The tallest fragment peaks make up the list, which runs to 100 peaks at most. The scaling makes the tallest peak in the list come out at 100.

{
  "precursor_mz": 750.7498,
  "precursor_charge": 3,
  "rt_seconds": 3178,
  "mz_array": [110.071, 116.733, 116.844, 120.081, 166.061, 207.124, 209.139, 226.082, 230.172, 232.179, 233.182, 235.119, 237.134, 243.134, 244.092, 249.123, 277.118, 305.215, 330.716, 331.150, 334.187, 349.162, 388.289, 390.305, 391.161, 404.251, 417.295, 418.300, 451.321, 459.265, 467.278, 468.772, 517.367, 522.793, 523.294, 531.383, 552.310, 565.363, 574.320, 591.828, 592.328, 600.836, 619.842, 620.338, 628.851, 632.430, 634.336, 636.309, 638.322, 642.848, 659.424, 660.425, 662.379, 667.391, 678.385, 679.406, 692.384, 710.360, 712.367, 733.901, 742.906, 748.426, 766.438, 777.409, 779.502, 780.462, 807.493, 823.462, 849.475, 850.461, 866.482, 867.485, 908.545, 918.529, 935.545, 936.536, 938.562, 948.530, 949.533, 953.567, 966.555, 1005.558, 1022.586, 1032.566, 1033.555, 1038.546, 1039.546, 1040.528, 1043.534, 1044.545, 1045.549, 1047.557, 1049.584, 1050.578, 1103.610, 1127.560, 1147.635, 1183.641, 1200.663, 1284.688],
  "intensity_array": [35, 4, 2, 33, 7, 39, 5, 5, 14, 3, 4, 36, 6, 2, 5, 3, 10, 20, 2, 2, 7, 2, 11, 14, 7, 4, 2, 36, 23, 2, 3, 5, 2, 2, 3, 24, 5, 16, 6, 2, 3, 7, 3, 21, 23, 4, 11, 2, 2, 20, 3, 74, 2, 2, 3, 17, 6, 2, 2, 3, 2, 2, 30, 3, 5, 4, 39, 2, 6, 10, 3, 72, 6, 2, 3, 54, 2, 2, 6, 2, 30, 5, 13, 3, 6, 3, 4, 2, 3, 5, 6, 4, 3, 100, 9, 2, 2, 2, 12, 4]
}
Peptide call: (tmtpro)-ILEFENPHVTSNNK(tmtpro)
ID confidence: 99%
Error: -1.1 ppm
Share of listed intensity explained: 82%
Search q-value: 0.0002
Protein: Intraflagellar transport protein 22 homolog (IFT22, Q9H7X7)
Location: 40-53
Residues whose order the peaks leave open: none
Ion assignments:
  1050.578 b6
  660.425 b3
  867.485 y5
  936.536 b5
  207.124 internal-PH-CO
  807.493 b4
  235.119 internal-PH
  418.300 b1
  110.071 H immonium
  120.081 F immonium
  766.438 y4
  966.555 y6
  531.383 b2
  451.321 y1
  642.848 b8++
  305.215 intact tag
  679.406 y3
  565.363 y2
  390.305 a1
  1022.586 a6
  1200.663 y8
  634.336 b8-NH3++
  850.461 y5-NH3
  277.118 internal-EF
  1103.610 y7
  600.836 y8++
  391.161 internal-FEN
  334.187 internal-PHV
  849.475 y5-H2O
  1033.555 b6-NH3
  237.134 internal-HV
  908.545 a5
  949.533 y6-NH3
  692.384 b9++
  779.502 a4
  209.139 internal-HV-CO
  552.310 y7++
  244.092 internal-EN
  226.082 internal-EN-H2O
  1284.688 b8
  632.430 a3
  592.328 y8-NH3++
  733.901 b10-H2O++
  1032.566 b6-H2O
  249.123 internal-EF-CO
  636.309 internal-PHVTSN
  243.134 internal-LE
  918.529 b5-H2O
  662.379 y3-NH3
  742.906 b10++
  349.162 internal-NPH
  1183.641 y8-NH3
  1147.635 b7
  591.828 y8-H2O++
  748.426 y4-H2O

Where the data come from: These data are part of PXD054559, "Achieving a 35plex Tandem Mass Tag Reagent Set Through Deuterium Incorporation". Sample source (organism): Homo sapiens. Experimental condition: material: cells. Digest: trypsin. The fragments were produced by HCD.